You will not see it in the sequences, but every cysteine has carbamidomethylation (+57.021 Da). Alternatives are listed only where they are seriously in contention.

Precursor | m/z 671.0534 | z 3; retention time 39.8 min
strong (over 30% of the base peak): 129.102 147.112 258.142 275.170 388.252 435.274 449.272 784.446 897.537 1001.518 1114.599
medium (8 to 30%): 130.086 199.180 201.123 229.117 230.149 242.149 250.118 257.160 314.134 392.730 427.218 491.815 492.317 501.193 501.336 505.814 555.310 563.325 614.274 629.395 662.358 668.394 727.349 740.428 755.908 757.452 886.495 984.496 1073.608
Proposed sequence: TKKPTDLLLDEQQIIQK
Confidence: almost certain, 99%
Mods: none
Molecular formula: C89H155N23O29
Monoisotopic mass: 2010.1361 Da
Precursor mass error: +1.1 ppm
Matched intensity: 81%
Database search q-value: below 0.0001
Protein: Condensin-2 complex subunit hcp-6 (hcp-6, Q95Y84)
Protein positions: 590-606
Species: Caenorhabditis elegans
Order not fixed by the main ion series: T1-K2, K3-L7
Identified fragments:
ion	m/z
y1-H2O	129.10
y1-NH3	130.09
y1	147.11
int(DL-CO)	201.12
int(DL)	229.12
b2	230.15
int(QI)	242.15
y2-H2O	257.16
y2-NH3	258.14
y2	275.17
int(PTD)	314.13
y3	388.25
b7++	392.73
int(PTDL)	427.22
b8++	449.27
int(DEQQ)	501.19
y4	501.34
b9++	505.81
b10++	563.33
y5	629.40
y6-NH3	740.43
b13++	755.91
y6	757.45
b7	784.45
y7	886.50
b8	897.54
y8-NH3	984.50
y8	1001.52
y9	1114.60

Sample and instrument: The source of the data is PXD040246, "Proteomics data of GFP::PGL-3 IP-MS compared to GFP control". The sample under study is from Caenorhabditis elegans. Sample conditions: material: embryos; treatment: heat stress (26 °C); extract: GFP-Trap immunoprecipitation. Proteolytic enzyme: trypsin. Instrument = Orbitrap Exploris 480; fragmentation = HCD.